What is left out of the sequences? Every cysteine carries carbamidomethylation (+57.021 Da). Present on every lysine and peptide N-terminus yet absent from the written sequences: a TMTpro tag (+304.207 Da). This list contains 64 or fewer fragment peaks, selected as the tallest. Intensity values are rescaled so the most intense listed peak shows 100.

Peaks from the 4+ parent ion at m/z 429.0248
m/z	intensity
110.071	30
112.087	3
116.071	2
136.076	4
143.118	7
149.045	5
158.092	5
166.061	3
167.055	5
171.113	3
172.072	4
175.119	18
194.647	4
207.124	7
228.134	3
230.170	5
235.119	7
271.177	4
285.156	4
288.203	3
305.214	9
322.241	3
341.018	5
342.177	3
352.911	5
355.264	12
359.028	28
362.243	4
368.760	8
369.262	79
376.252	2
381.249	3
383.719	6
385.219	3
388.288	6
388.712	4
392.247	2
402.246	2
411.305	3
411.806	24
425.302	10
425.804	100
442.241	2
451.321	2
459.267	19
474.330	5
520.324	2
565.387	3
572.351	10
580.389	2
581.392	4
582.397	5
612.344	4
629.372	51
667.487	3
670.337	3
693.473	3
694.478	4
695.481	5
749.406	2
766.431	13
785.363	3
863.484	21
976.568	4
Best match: KLPHGLGNLR 0.99
Modified residues: only the fixed ones
Calculated mass: 1712.0707 Da
Backbone bonds with an ion: 9 of 9
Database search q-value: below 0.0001
Protein: Leucine-rich repeat protein SHOC-2 (SHOC2, Q9UQ13)
Location: 439-448
Species: Homo sapiens
Annotated peaks: 175.12 [y1], 288.20 [y2], 402.25 [y3], 459.27 [y4], 572.35 [y5], 629.37 [y6], 766.43 [y7], 383.72 [y7++], 863.48 [y8], 976.57 [y9], 369.26 [b1++], 425.80 [b2++], 474.33 [b3++], 362.24 [b4+++], 381.25 [b5+++], 158.09 [y1-NH3], 271.18 [y2-NH3], 385.22 [y3-NH3], 442.24 [y4-NH3], 612.34 [y6-NH3], 749.41 [y7-NH3], 143.12 [int. GL-CO], 171.11 [int. GL], 172.07 [int. GN], 207.12 [int. PH-CO], 228.13 [int. NL], 235.12 [int. PH], 285.16 [int. LGN], 342.18 [int. GLGN], 110.07 [Imm-H], 112.09 [Imm-R-NH3], 305.21 [cleaved tag]

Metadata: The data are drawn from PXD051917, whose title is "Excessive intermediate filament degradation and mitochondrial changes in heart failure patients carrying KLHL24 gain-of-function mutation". Species: Homo sapiens. Digestion: trypsin. Data were collected with HCD fragmentation on Orbitrap Exploris 480.